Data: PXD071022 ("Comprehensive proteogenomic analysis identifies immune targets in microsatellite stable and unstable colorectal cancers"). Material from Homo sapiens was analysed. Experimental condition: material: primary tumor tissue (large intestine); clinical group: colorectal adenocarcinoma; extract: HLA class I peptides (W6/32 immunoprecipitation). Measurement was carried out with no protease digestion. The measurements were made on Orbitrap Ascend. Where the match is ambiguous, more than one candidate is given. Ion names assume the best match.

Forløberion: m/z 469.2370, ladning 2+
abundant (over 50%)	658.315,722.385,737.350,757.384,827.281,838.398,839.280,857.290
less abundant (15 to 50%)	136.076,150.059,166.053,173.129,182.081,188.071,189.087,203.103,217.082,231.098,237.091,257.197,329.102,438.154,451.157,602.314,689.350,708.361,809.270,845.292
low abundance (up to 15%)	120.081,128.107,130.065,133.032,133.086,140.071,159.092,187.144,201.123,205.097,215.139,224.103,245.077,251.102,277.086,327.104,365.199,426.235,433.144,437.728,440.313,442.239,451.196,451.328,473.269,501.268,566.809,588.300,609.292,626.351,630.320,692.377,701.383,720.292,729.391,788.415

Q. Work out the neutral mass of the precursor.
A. Subtract 1.00728 from the m/z and multiply the result by 2: 936.459 Da.

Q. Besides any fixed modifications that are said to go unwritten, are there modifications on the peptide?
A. No modification to report.

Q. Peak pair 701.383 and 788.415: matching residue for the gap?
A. The two peaks differ by 87.032; this matches serine (S), residue mass 87.032.

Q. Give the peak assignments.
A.
* 150.059 = y1 +M
* 237.091 = y2 +S
* 737.350 = y7
* 838.398 = y8 +T
* 201.123 = b2 +VT
* 588.300 = b6
* 701.383 = b7 +I
* 788.415 = b8 +S
* 426.235 = b4-H2O
* 173.129 = a2

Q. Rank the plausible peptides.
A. VTDKSGISM (0.99)

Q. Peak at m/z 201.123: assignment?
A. m/z 201.123 represents b2, namely the first 2 residues (VT), charge 1+.

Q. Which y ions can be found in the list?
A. y1, y2, y7 and y8.

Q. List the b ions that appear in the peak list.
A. b2, b6, b7 and b8.